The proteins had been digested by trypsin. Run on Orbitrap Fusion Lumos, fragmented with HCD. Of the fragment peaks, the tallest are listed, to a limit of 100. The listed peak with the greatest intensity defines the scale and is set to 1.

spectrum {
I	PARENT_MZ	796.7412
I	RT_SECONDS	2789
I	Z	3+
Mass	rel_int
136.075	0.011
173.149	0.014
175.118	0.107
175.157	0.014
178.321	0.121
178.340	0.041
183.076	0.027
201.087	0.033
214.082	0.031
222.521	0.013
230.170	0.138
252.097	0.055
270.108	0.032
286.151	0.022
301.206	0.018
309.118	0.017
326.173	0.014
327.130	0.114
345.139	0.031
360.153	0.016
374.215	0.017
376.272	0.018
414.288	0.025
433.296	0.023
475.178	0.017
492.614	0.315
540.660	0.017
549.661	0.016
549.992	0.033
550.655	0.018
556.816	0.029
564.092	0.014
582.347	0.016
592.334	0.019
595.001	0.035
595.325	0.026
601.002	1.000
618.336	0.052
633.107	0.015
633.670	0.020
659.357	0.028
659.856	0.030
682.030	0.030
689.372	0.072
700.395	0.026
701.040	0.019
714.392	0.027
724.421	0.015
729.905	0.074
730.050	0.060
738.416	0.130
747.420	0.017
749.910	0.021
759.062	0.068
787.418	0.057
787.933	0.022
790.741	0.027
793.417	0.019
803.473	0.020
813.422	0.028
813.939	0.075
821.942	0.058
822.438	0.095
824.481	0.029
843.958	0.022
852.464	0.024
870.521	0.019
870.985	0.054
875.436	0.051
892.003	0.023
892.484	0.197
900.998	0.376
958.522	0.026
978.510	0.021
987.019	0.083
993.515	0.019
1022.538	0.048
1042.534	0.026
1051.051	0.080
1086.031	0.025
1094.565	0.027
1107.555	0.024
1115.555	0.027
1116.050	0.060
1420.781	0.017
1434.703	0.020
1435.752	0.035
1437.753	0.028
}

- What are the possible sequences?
  (ac)-ASSGAGDPLDSK(tmt)RGEAPFAQR
Probability: 99%

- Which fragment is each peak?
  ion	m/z
y1	175.118
b2-H2O	183.076
b2	201.087
cleaved tag	230.170
b3-H2O	270.108
y2-NH3	286.151
int. DPL	326.173
b4-H2O	327.130
b4	345.139
y3	374.215
y5	618.336
y6	689.372
y18+++	701.040
y11-NH3++	729.905
y19+++	730.050
y11++	738.416
y20+++	759.062
y12-NH3++	787.418
precursor-H2O+++	790.741
y13-NH3++	843.958
y13++	852.464
y8	875.436
y14-NH3++	892.484
y14++	900.998
y16-NH3++	978.510
y16++	987.019
y17++	1022.538
y18-NH3++	1042.534
y18++	1051.051
y19++	1094.565
b20++	1107.555